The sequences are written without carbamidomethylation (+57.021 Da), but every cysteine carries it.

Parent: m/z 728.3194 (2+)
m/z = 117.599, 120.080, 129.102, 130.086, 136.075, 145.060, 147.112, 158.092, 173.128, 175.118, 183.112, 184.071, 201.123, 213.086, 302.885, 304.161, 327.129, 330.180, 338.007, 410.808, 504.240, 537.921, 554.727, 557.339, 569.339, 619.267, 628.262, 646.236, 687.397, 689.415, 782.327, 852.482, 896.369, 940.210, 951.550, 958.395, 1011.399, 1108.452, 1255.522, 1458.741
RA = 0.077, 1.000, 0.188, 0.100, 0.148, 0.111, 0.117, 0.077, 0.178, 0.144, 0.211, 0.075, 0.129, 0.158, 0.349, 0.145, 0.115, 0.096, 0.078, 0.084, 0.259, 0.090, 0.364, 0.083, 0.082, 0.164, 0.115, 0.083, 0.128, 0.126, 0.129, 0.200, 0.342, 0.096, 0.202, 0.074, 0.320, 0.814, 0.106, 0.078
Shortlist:
- VTFPDNYDAEER (99%)
PTMs: none | Chemical formula: C63H90N16O24 | Share of listed intensity explained: 67% | Backbone bonds with an ion: 9 of 11 | Source protein: Inactive ADP-ribosyltransferase ARH2 (Adprhl1, Q8BGK2) | Residues: 244-255 | Species: Mus musculus | Observed mass: 1454.624 Da | Stretches of unproven order: V1-T2, A9-E10
Marked peaks: [(120.080, "immonium F"), (136.075, "immonium Y"), (158.092, "y1-NH3"), (173.128, "a2"), (175.118, "y1"), (183.112, "b2-H2O"), (201.123, "b2"), (213.086, "int. PD"), (304.161, "y2"), (327.129, "int. PDN"), (330.180, "b3-H2O"), (504.240, "y4"), (554.727, "y9++"), (619.267, "y5"), (628.262, "y10++"), (782.327, "y6"), (896.369, "y7"), (1011.399, "y8"), (1108.452, "y9"), (1255.522, "y10")]

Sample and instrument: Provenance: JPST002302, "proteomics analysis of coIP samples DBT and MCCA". This one is from Mus musculus. Recorded for this sample: genotype: wild type; treatment: IgG control pull-down. Proteolysis was carried out with trypsin. The mass spectrometer used was Q Exactive, with HCD as the fragmentation method.